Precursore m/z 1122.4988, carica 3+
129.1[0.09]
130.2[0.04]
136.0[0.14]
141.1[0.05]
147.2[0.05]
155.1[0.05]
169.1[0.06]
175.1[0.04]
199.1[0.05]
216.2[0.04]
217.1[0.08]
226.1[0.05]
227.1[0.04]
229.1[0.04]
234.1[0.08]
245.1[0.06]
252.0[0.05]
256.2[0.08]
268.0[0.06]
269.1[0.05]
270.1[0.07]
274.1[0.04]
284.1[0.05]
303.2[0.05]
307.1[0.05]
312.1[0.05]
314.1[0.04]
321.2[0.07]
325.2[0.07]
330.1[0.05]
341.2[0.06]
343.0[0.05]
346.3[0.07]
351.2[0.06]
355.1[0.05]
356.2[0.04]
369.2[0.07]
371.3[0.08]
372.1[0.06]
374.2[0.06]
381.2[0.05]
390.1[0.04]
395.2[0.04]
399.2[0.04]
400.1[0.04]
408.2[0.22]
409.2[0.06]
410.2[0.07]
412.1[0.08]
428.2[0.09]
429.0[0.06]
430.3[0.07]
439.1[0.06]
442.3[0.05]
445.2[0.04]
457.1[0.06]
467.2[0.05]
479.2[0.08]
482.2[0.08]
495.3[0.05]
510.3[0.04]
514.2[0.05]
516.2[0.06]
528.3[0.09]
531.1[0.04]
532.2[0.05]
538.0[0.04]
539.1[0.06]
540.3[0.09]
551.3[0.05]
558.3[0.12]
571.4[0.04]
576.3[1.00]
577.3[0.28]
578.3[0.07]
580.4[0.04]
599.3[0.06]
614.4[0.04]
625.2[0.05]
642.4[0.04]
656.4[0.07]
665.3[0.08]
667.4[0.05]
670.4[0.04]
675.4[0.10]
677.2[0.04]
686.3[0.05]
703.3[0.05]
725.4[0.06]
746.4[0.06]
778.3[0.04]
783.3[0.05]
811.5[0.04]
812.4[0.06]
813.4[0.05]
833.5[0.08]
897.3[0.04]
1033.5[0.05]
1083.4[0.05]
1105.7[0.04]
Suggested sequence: FPTSTYDLSGPEGPGPFEAS[Phospho]QSAESAVPASSSK
P(correct): 35%
Next best: FPTSTYDLSGPEGPGPFEASQS[Phospho]AESAVPASSSK (35%); FPTSTYDLS[Phospho]GPEGPGPFEASQSAESAVPASSSK (10%)
Localization is not certain.
Protein's organism: Mus musculus
Observed mass: 3364.475 Da
Peaks accounted for under the best match: 147.2 (y1) | 234.1 (y2) | 321.2 (y3) | 408.2 (y4) | 479.2 (y5) | 576.3 (y6) | 675.4 (y7) | 746.4 (y8) | 833.5 (y9) | 1033.5 (y11) | 245.1 (b2) | 346.3 (b3) | 812.4 (b7) | 129.1 (y1-H2O) | 558.3 (y6-H2O) | 217.1 (a2 or y2-NH3) | 136.0 (immonium Y) | 409.2 (y4 M+1) | 577.3 (y6 M+1)

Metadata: The specimen is from Mus musculus. Recorded on Orbitrap Fusion Lumos. Fragment masses are of low resolution, good to about 0.5 m/z.